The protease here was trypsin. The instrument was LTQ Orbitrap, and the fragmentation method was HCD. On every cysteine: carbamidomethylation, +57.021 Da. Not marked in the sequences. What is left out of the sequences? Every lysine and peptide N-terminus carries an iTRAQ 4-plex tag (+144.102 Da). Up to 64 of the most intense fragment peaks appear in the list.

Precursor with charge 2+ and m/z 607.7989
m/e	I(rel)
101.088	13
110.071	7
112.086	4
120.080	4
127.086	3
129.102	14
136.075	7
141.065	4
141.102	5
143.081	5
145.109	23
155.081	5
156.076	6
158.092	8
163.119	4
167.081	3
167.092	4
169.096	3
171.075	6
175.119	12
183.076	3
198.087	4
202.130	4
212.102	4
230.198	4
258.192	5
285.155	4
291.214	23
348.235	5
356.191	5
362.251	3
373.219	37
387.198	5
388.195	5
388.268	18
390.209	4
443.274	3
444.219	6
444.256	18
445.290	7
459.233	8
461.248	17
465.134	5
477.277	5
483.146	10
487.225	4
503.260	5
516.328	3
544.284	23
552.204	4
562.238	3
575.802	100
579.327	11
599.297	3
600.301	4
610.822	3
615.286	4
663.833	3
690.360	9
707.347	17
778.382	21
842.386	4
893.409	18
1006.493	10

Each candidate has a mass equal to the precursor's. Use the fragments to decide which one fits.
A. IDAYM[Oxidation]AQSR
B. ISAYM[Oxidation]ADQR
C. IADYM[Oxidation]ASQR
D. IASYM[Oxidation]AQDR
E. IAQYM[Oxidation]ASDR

Candidate A, IDAYM[Oxidation]AQSR.

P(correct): 0.99
Fragment matches:
precursor-CH4SO²⁺	575.802
b2	373.219
whole tag	145.109
y5-CH4SO	544.284
y7-CH4SO	778.382
b3	444.256
y8-CH4SO	893.409
y4	461.248
y6-CH4SO	707.347
y1	175.119
b5-CH4SO	690.360
y1-NH3	158.092
imm(Y)	136.075
y4-NH3	444.219
b1	258.192
a1	230.198
y7	842.386
imm(R-NH3)	112.086
y3	390.209